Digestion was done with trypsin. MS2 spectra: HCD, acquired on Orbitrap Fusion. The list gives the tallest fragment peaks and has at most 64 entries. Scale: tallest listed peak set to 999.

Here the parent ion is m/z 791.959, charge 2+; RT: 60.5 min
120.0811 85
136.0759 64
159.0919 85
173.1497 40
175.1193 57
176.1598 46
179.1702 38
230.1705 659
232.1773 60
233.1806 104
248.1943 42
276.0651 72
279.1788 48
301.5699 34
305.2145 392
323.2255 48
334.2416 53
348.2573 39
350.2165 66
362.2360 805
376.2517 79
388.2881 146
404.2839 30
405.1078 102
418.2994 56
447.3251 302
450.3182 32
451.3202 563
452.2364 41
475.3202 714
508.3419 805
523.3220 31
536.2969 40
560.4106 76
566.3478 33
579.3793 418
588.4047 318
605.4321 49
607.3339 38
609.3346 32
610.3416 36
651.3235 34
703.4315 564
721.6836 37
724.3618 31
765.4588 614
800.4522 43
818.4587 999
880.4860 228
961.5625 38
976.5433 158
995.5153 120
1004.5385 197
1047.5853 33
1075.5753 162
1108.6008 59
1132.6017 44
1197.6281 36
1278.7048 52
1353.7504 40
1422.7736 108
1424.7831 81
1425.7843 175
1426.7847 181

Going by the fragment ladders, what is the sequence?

The 2+ precursor ion, m/z 791.959, has neutral mass 1581.903 Da.

For the y series, read from the C-terminus and start from water plus a proton (19.018):
y1 451.3202: +432.3024 = K(+304.21)
y2 508.3419: +57.0217 = G
y3 579.3793: +71.0374 = A
y4 765.4588: +186.0795 = W
y5 880.4860: +115.0272 = D
y6 995.5153: +115.0293 = D
y7 1108.6008: +113.0855 = L/I
Last y -> MH+ (whole peptide): 474.31 = tentatively A + V, or G + L/I, after taking off the terminal +304.21, order unknown

b series (read from the N-terminus; start 1.007, a proton):
b1 362.2360: +361.2287 = G with the terminal +304.21
b2 475.3202: +113.0842 = L/I
b3 588.4047: +113.0845 = L/I
b4 703.4315: +115.0268 = D
b5 818.4587: +115.0272 = D
b6 1004.5385: +186.0798 = W
b7 1075.5753: +71.0368 = A
b8 1132.6017: +57.0264 = G
Going from the last b ion to the whole peptide (MH+ minus water): 432.30 = K(+304.21)

Spectrum assigned to [TMTpro]-GLLDDWAGK[TMTpro] (calc. 1581.901 Da). The masses do not tell L from I, so that choice is not read from the ladders.

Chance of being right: 99%
Peak annotations:
  159.0919 imm(W)
  305.2145 whole tag
  334.2416 a1
  362.2360 b1
  447.3251 a2
  451.3202 y1
  475.3202 b2
  508.3419 y2
  560.4106 a3
  579.3793 y3
  588.4047 b3
  703.4315 b4
  765.4588 y4
  800.4522 b5-H2O
  818.4587 b5
  880.4860 y5
  976.5433 a6
  995.5153 y6
  1004.5385 b6
  1047.5853 a7
  1075.5753 b7
  1108.6008 y7
  1132.6017 b8